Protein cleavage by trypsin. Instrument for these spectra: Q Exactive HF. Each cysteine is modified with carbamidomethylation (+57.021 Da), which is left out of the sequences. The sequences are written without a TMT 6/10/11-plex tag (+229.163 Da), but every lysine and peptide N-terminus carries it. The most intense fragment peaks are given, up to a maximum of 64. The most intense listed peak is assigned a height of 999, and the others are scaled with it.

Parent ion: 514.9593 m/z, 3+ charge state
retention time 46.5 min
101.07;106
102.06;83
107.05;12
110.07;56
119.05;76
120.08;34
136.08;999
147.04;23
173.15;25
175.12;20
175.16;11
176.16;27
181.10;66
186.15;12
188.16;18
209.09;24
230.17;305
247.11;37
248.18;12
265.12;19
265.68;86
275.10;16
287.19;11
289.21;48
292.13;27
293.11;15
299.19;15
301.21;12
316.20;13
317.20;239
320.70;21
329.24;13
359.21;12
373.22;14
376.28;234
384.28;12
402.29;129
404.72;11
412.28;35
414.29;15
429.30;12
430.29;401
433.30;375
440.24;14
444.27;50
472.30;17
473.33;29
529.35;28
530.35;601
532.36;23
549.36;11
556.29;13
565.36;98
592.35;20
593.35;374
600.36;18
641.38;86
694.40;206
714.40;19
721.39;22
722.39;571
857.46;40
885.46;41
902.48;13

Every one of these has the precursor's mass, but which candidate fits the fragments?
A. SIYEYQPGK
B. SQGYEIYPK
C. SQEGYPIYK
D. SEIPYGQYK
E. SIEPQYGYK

Final answer: A, SIYEYQPGK. Ion matches (b and y): 9 for A, 3 for B, 2 for C, 2 for D and 3 for E.

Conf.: 99%
Peak annotations: 136.08 (Y immonium), 530.35 (y3), 722.39 (b4), 430.29 (b2), 433.30 (y2), 593.35 (b3), 230.17 (intact tag), 317.20 (b1), 376.28 (y1), 694.40 (a4), 402.29 (a2), 101.07 (Q immonium), 565.36 (a3), 641.38 (y4-NH3), 265.68 (y3++), 102.06 (E immonium), 289.21 (a1), 885.46 (b5), 857.46 (a5), 412.28 (b2-H2O), 292.13 (int. YQ), 265.12 (int. YE-CO), 275.10 (int. YE-H2O), 293.11 (int. YE)